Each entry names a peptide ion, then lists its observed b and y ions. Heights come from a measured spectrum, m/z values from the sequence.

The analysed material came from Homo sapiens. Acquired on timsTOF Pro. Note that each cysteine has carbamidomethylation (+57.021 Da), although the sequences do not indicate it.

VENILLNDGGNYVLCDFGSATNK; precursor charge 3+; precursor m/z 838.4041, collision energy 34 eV
343.161 777 b3
456.245 577 b4
500.214 340 y9^2+
520.273 548 y5
569.329 148 b5
577.294 525 y6
682.413 518 b6
724.362 999 y7
801.865 784 y15^2+
839.389 511 y8
968.505 67 b9
972.941 888 y18^2+
999.420 437 y9
1112.504 437 y10
1139.569 429 b11
1211.573 303 y11
1302.632 629 b12

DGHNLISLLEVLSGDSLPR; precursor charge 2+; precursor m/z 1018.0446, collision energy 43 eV
424.158 315 b4
537.242 640 b5
644.336 630 y6
650.326 586 b6
731.368 999 y7
737.358 597 b7
1072.563 749 y10
1611.932 966 y15

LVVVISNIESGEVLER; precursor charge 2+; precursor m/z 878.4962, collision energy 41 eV
312.228 213 b3
411.297 735 b4
417.246 999 y3
516.314 258 y4
524.381 612 b5
611.413 458 b6
702.378 342 y6
789.410 142 y7
838.540 632 b8
918.453 400 y8
1031.537 316 y9
1145.580 690 y10
1232.612 709 y11
1240.678 335 b12
1345.696 58 y12
1444.764 148 y13

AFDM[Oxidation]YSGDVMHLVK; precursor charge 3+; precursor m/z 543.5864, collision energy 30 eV
334.140 651 b3
359.265 468 y3
481.175 519 b4
496.324 999 y4
574.792 696 y10^2+
627.365 797 y5
644.238 272 b5
692.289 455 b12^2+
726.433 911 y6
731.271 360 b6
841.460 771 y7
898.482 424 y8
903.319 259 b8
985.514 500 y9
1148.577 417 y10

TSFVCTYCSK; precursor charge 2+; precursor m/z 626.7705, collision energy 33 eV
557.239 235 y4
658.286 981 y5
696.302 625 b6
818.317 625 y6
917.386 999 y7
1064.454 400 y8

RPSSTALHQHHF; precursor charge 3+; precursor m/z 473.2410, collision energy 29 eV
303.145 325 y2
440.204 297 y3
489.759 567 b9^2+
529.273 302 b5
558.289 349 b10^2+
568.263 479 y4
600.310 999 b6
705.322 339 y5
713.394 613 b7
818.406 386 y6
850.453 283 b8
978.512 242 b9
1115.570 163 b10

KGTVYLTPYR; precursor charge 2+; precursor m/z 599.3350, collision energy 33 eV
287.171 405 b3
435.235 568 y3
536.283 660 y4
549.303 619 b5
649.367 543 y5
662.387 999 b6
763.435 242 b7
812.430 711 y6
911.499 226 y7
1012.546 117 y8
1069.568 326 y9

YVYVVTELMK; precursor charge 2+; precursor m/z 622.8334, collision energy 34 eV
263.139 302 b2
278.153 340 y2
426.202 209 b3
520.280 476 y4
525.271 563 b4
621.328 334 y5
720.396 691 y6
819.464 679 y7
854.429 209 b7
982.528 999 y8
1081.596 322 y9

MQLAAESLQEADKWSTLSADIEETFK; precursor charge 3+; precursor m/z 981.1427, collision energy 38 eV
373.190 259 b3
515.265 549 b5
653.314 438 y5
763.872 999 y13^2+
766.398 265 y6
844.901 210 b15^2+
881.425 808 y7
895.425 493 b16^2+
952.462 469 y8
985.473 500 y17^2+
1039.494 574 y9
1152.578 561 y10
1172.562 333 b11
1209.578 487 b22^2+
1214.082 389 y21^2+
1249.600 450 y22^2+
1253.626 524 y11
1285.119 629 y23^2+
1324.623 395 b24^2+
1340.658 481 y12

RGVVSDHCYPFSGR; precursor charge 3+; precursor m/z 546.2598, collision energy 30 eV
319.172 188 y3
376.196 301 b7^2+
412.267 308 b4
443.697 48 y7^2+
456.211 168 b8^2+
466.241 253 y4
499.299 229 b5
512.227 325 y8^2+
537.743 253 b9^2+
563.294 999 y5
614.326 424 b6
726.357 708 y6
751.385 92 b7
886.388 150 y7
911.415 263 b8
1074.479 243 b9

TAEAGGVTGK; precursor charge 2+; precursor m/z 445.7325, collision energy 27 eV
302.135 516 b3
305.182 354 y3
461.272 999 y5
518.293 677 y6
589.330 999 y7
718.373 870 y8
789.410 709 y9

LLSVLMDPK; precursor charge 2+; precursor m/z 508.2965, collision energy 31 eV
244.166 585 y2
359.193 592 y3
413.276 999 b4
490.233 350 y4
603.317 663 y5
657.400 606 b6
702.385 492 y6
789.417 450 y7
902.502 492 y8

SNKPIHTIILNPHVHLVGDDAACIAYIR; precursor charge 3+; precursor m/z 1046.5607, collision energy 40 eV
451.266 686 y3
677.373 229 b6
778.421 229 b7
787.393 759 y14^2+
908.023 463 b16^2+
937.492 999 y8
1323.636 430 y12
1482.282 642 b27^2+
1573.779 285 y14

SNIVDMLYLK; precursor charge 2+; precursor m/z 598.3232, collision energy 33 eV
423.260 500 y3
529.262 999 b5
536.344 668 y4
667.385 485 y5
782.412 764 y6
881.480 338 y7
994.564 500 y8